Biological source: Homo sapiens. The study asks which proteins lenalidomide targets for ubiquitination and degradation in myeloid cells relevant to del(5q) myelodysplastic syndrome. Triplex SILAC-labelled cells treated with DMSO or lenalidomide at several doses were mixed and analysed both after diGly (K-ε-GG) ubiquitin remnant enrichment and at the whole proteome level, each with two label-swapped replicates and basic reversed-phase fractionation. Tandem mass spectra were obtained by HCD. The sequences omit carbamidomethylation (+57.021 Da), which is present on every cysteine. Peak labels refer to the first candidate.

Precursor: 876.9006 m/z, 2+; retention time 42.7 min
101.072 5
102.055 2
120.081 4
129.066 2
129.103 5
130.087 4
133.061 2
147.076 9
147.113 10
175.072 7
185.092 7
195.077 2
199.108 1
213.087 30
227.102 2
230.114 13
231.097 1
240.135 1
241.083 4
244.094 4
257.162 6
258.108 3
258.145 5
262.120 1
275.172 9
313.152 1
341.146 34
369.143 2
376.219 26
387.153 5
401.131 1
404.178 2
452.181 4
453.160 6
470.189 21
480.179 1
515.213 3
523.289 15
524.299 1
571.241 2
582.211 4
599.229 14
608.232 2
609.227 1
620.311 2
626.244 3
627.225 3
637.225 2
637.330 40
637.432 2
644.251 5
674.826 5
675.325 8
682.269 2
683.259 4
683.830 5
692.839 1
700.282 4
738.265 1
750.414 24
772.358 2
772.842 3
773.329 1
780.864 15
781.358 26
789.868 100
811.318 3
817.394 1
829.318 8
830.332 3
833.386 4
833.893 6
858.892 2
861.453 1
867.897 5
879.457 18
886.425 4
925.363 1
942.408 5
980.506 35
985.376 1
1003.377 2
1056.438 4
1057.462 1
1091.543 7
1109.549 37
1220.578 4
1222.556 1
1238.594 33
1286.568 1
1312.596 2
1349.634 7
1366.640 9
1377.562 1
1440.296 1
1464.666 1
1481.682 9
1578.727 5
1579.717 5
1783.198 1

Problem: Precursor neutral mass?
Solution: Using (m/z − 1.00728) × 2, the mass is 1751.787 Da.

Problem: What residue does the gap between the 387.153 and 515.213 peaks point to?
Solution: The gap comes to 128.060. The residue that fits is glutamine (Q), residue mass 128.059.

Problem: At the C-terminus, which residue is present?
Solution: Lysine (K).

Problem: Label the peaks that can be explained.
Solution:
y13++	789.868
y5	637.330
y9	1109.549
y8	980.506
int. PDQ	341.146
y10	1238.594
int. PD	213.087
y3	376.219
y13-NH3++	781.358
y6	750.414
int. PDQE	470.189
y7	879.457
y13-H2O++	780.864
y4	523.289
int. PDQEE	599.229
int. TQ	230.114
y1	147.113
y12	1481.682
a2	147.076
y11	1366.640
y2	275.172
y11-NH3++	675.325
y11-NH3	1349.634
int. SP	185.092
b2	175.072
y9-H2O	1091.543
y14++ M+1	833.893
y2-H2O	257.162
y11-H2O++	674.826
y1-H2O	129.103
y2-NH3	258.145
y13 M+1	1579.717
immonium Q	101.072
precursor-H2O++	867.897
b6	644.251
b4	387.153
y11++	683.830
y13	1578.727
y10-H2O	1220.578
int. PDQEET	700.282
int. DQ	244.094
immonium F	120.081
y1-NH3	130.087
y14++	833.386
int. QE	258.108
b6-H2O	626.244
b5	515.213
b6-NH3	627.225
immonium E	102.055
b4-H2O	369.143
y5-NH3	620.311
b9	1003.377
int. NF	262.120
y7-H2O	861.453
y12-NH3	1464.666
int. ET	231.097
b9-H2O	985.376

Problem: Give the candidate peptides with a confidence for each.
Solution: SSPDQEETEINFTQK
Certainty: almost certain